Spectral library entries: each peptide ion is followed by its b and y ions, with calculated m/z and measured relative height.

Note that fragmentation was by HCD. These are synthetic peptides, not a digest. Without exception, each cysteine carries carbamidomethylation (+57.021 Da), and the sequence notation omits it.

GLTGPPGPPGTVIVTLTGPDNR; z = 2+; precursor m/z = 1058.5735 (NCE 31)
1787.9650  0.02 <y18+>
1690.9122  0.24 <y17+>
1593.8595  0.09 <y16+>
1536.8380  0.25 <y15+>
1439.7853  0.15 <y14+>
1342.7325  0.04 <y13+>
1285.7111  0.03 <y12+>
1243.7045  0.01 <b14+>
1184.6633  0.05 <y11+>
1144.6361  0.01 <b13+>
1085.5950  0.10 <y10+>
1031.5520  0.01 <b12+>
973.5208  0.04 <y20++>
972.5109  0.10 <y9+>
922.9969  0.14 <y19++>
894.4861  1.00 <y18++>
873.4424  0.16 <y8+>
845.9598  0.08 <y17++>
831.4359  0.01 <b10+>
797.4334  0.02 <y16++>
772.3948  0.06 <y7+>
768.9227  0.34 <y15++>
720.3963  0.01 <y14++>
677.3617  0.02 <b8+>
659.3107  0.12 <y6+>
580.3090  0.07 <b7+>
558.2631  0.13 <y5+>
523.2875  0.02 <b6+>
501.2416  0.03 <y4+>
426.2347  0.04 <b5+>
329.1819  0.02 <b4+>
289.1619  0.21 <y2+>
272.1605  0.01 <b3+>
175.1190  0.02 <y1+>
171.1128  0.03 <b2+>

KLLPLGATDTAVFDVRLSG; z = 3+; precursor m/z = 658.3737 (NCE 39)
1180.6936  0.02 <b12+>
1081.6252  0.09 <b11+>
1064.5735  0.02 <y10+>
1010.5881  0.04 <b10+>
963.5258  0.07 <y9+>
909.5404  0.07 <b9+>
892.4887  0.21 <y8+>
793.4203  0.55 <y7+>
693.4658  0.08 <b7+>
646.3519  0.40 <y6+>
622.4286  0.06 <b6+>
565.4072  0.03 <b5+>
531.3250  1.00 <y5+>
505.7977  0.02 <b10++>
452.3231  0.01 <b4+>
432.2565  0.09 <y4+>
397.2138  0.01 <y7++>
355.2704  0.15 <b3+>
311.7180  0.01 <b6++>
276.1554  0.02 <y3+>
242.1863  0.03 <b2+>
163.0713  0.04 <y2+>

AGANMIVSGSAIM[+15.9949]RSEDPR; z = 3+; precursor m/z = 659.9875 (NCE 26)
889.9298  0.07 <y16++>
888.4244  0.04 <b10+>
853.8954  0.11 <b17++>
832.9084  0.13 <y15++>
801.3923  0.16 <b9+>
767.3881  0.35 <y14++>
744.3709  0.01 <b8+>
710.8461  0.49 <y13++>
661.3119  0.23 <y12++>
657.3389  0.04 <b7+>
617.7959  0.09 <y11++>
603.2733  0.01 <y5+>
558.2704  0.09 <b6+>
510.2506  0.02 <y8++>
445.1864  0.12 <b5+>
314.1459  0.06 <b4+>
272.1717  1.00 <y2+>
200.1030  0.04 <b3+>
175.1190  0.01 <y1+>
129.0659  0.02 <b2+>

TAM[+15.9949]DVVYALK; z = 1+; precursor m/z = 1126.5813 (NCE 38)
534.2228  0.61 <b5+>
494.2973  0.42 <y4+>
435.1544  1.00 <b4+>
331.2340  0.26 <y3+>
260.1969  0.52 <y2+>
173.0921  0.23 <b2+>
147.1128  0.45 <y1+>

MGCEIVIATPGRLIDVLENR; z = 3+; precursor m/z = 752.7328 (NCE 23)
1063.0753  0.13 <y19++>
1034.5646  0.05 <y18++>
975.4638  0.05 <b9+>
954.5493  0.17 <y17++>
890.0280  0.31 <y16++>
874.4161  0.09 <b8+>
858.4680  0.01 <y7+>
833.4860  1.00 <y15++>
813.9207  0.02 <b15++>
803.3790  0.13 <b7+>
783.9517  0.82 <y14++>
756.4073  0.03 <b14++>
745.3839  0.05 <y6+>
727.4097  0.68 <y13++>
691.8912  0.42 <y12++>
690.2949  0.19 <b6+>
643.3232  0.02 <b12++>
641.3673  0.32 <y11++>
630.3569  0.06 <y5+>
591.2265  0.27 <b5+>
564.3302  0.01 <y9++>
531.2885  0.02 <y4+>
478.1425  0.18 <b4+>
418.2045  0.01 <y3+>
349.0999  0.16 <b3+>
289.1619  0.03 <y2+>
189.0692  0.03 <b2+>
175.1190  0.01 <y1+>

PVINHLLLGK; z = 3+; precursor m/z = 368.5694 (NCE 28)
794.4883  0.55 <y7+>
680.4454  0.26 <y6+>
674.3984  0.23 <b6+>
561.3143  0.91 <b5+>
543.3865  0.47 <y5+>
503.8240  0.68 <y9++>
454.2898  0.83 <y8++>
430.3024  0.86 <y4+>
424.2554  0.18 <b4+>
397.7478  0.56 <y7++>
394.2449  0.23 <b7++>
340.7263  0.34 <y6++>
337.7029  0.65 <b6++>
317.2183  0.75 <y3+>
310.2125  0.16 <b3+>
281.1608  0.68 <b5++>
204.1343  1.00 <y2+>
197.1284  0.52 <b2+>
147.1128  0.42 <y1+>

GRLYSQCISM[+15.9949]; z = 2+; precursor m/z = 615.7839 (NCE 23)
1065.5146  0.26 <b9+>
1017.4380  0.01 <y8+>
978.4825  0.74 <b8+>
904.3539  0.01 <y7+>
865.3985  0.17 <b7+>
741.2906  0.05 <y6+>
705.3679  0.16 <b6+>
654.2585  0.03 <y5+>
587.2732  0.01 <y9++>
577.3093  0.05 <b5+>
533.2609  0.09 <b9++>
526.2000  0.11 <y4+>
490.2773  0.13 <b4+>
489.7449  0.05 <b8++>
433.2029  0.08 <b7++>
366.1693  0.09 <y3+>
353.1876  0.01 <b6++>
327.2139  0.02 <b3+>
253.0853  1.00 <y2+>
214.1299  0.02 <b2+>
166.0532  0.31 <y1+>

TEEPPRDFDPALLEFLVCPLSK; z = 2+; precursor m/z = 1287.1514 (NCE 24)
1969.9906  0.06 <b17+>
1486.8337  0.64 <y13+>
1172.1063  0.14 <y20++>
1107.5850  0.39 <y19++>
1092.5758  0.05 <y9+>
1087.4691  1.00 <b9+>
963.5332  0.07 <y8+>
935.9647  0.08 <b16++>
879.4227  0.11 <b15++>
816.4648  0.06 <y7+>
805.8885  0.05 <b14++>
703.3807  0.07 <y6+>
604.3123  0.31 <y5+>
444.2816  0.34 <y4+>

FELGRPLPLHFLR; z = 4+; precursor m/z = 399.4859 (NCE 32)
992.6040  0.05 <y8+>
895.5512  0.01 <y7+>
813.4617  0.04 <b7+>
782.4672  0.26 <y6+>
700.3777  0.01 <b6+>
685.4144  0.24 <y5+>
659.9089  0.10 <y11++>
603.3669  0.27 <y10++>
574.8562  0.01 <y9++>
572.3303  0.97 <y4+>
512.3029  0.02 <b9++>
496.8056  0.03 <y8++>
483.2892  0.06 <y12+++>
455.7609  0.01 <b8++>
448.2793  0.01 <y7++>
440.2751  0.25 <y11+++>
435.2714  1.00 <y3+>
407.2345  0.02 <b7++>
402.5804  0.05 <y10+++>
391.7372  0.13 <y6++>
383.5732  0.01 <y9+++>
350.6925  0.01 <b6++>
343.2108  0.03 <y5++>
288.2030  0.19 <y2+>
286.6688  0.61 <y4++>
277.1183  0.12 <b2+>
175.1190  0.27 <y1+>

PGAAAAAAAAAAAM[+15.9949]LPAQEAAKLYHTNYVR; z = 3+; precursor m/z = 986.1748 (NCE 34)
1873.9919  0.12 <y16+>
1763.8745  0.16 <b21+>
1760.9078  0.43 <y15+>
1464.7594  0.12 <y12+>
1335.7168  0.13 <y11+>
1193.6426  0.18 <y9+>
1188.6101  0.17 <y22++>
1083.5251  0.12 <b14+>
1065.5476  0.28 <y8+>
952.4636  0.42 <y7+>
880.9576  0.32 <y15++>
865.4526  0.16 <b12+>
794.4155  0.12 <b11+>
789.4002  0.30 <y6+>
723.3784  0.24 <b10+>
652.3413  0.37 <y5+>
581.3042  0.37 <b8+>
510.2671  0.55 <b7+>
439.2299  0.58 <b6+>
368.1928  0.67 <b5+>
297.1557  0.94 <b4+>
226.1186  1.00 <b3+>
175.1190  0.47 <y1+>
155.0815  0.44 <b2+>

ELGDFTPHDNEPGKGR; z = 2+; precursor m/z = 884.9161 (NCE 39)
1207.5814  0.04 <y11+>
1106.5337  0.60 <y10+>
1009.4810  0.16 <y9+>
872.4221  0.36 <y8+>
757.3951  0.61 <y7+>
643.3522  0.11 <y6+>
553.7705  0.08 <y10++>
514.3096  1.00 <y5+>
505.2441  0.17 <y9++>
417.2568  0.03 <y4+>
415.1823  0.02 <b4+>
360.2354  0.02 <y3+>
243.1339  0.06 <b2+>
232.1404  0.10 <y2+>
175.1190  0.29 <y1+>

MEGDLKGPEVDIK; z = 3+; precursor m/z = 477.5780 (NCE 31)
998.5881  0.02 <y9+>
957.4346  0.01 <b9+>
885.5040  0.16 <y8+>
757.4091  0.83 <y7+>
731.3392  0.01 <b7+>
700.3876  0.15 <y6+>
650.3432  0.47 <y12++>
603.3348  0.05 <y5+>
585.8219  0.47 <y11++>
557.3112  0.04 <y10++>
499.7977  0.20 <y9++>
474.2922  0.10 <y4+>
443.2556  0.15 <y8++>
433.1388  0.06 <b4+>
379.2082  0.02 <y7++>
375.2238  0.10 <y3+>
350.6974  0.03 <y6++>
318.1118  0.03 <b3+>
261.0904  0.33 <b2+>
260.1969  1.00 <y2+>
147.1128  0.44 <y1+>

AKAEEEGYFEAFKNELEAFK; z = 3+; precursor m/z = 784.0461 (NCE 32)
1821.8694  0.01 <y15+>
1692.8268  0.05 <y14+>
1635.8053  0.03 <y13+>
1500.7006  0.02 <b13+>
1472.7421  0.19 <y12+>
1372.6056  0.09 <b12+>
1325.6736  0.22 <y11+>
1225.5371  0.13 <b11+>
1196.6310  0.33 <y10+>
1154.5000  0.12 <b10+>
1140.0470  0.02 <y19++>
1125.5939  0.30 <y9+>
1075.9995  1.00 <y18++>
1040.4810  0.31 <y17++>
1028.9785  0.05 <b18++>
1025.4574  0.11 <b9+>
993.4600  0.06 <b17++>
978.5255  0.37 <y8+>
975.9597  0.32 <y16++>
928.9387  0.04 <b16++>
911.4384  0.25 <y15++>
878.3890  0.23 <b8+>
872.3967  0.09 <b15++>
850.4305  0.60 <y7+>
846.9171  0.31 <y14++>
818.4063  0.09 <y13++>
807.8754  0.03 <b14++>
736.8746  0.15 <y12++>
736.3876  0.14 <y6+>
715.3257  0.10 <b7+>
663.3405  0.07 <y11++>
658.3043  0.08 <b6+>
613.2722  0.02 <b11++>
607.3450  0.19 <y5+>
598.8192  0.16 <y10++>
577.7537  0.04 <b10++>
563.3006  0.09 <y9++>
529.2617  0.11 <b5+>
513.2324  0.02 <b9++>
494.2609  0.22 <y4+>
489.7664  0.17 <y8++>
400.2191  0.11 <b4+>
365.2183  0.47 <y3+>
294.1812  0.57 <y2+>
271.1765  0.26 <b3+>
200.1394  0.90 <b2+>
183.1128  0.15 <y3++>
147.1128  0.46 <y1+>

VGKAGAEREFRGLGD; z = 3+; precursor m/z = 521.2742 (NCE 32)
793.3839  0.01 <y7+>
731.8735  0.88 <y14++>
703.3628  0.20 <y13++>
664.3413  0.02 <y6+>
639.3153  1.00 <y12++>
613.3304  0.01 <b7+>
603.7968  0.37 <y11++>
601.3254  0.01 <b11++>
575.2860  0.02 <y10++>
539.7675  0.01 <y9++>
475.2462  0.03 <y8++>
449.7407  0.01 <b9++>
413.2507  0.01 <b5+>
385.2194  0.01 <b8++>
356.2292  0.05 <b4+>
285.1921  0.02 <b3+>
191.0663  0.02 <y2+>
157.0972  0.03 <b2+>
134.0448  0.02 <y1+>